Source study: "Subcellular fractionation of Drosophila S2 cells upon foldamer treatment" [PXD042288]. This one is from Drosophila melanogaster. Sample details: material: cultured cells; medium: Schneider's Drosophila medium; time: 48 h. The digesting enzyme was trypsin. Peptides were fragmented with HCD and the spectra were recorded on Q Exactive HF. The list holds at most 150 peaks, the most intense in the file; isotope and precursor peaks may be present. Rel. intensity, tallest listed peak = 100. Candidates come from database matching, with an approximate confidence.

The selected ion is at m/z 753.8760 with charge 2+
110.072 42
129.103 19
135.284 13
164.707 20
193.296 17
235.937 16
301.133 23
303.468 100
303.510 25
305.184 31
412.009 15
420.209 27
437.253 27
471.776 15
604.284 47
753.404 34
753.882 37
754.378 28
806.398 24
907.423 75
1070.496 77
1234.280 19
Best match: VTVHYTGTLDDGTK [90%]
Calculated monoisotopic mass: 1505.7362 Da
Error: +0.8 ppm
Intensity explained: 50%
Cleavages seen: 6 of 13
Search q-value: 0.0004
Protein: Peptidyl-prolyl cis-trans isomerase Fkbp12 (Fkbp12, P48375)
Residues: 23-36
Organism: Drosophila melanogaster
Annotation:
y3 305.184
y4 420.209
y8 806.398
y9 907.423
y10 1070.496
y11(2+) 604.284
b4 437.253
y1-H2O 129.103
imm H 110.072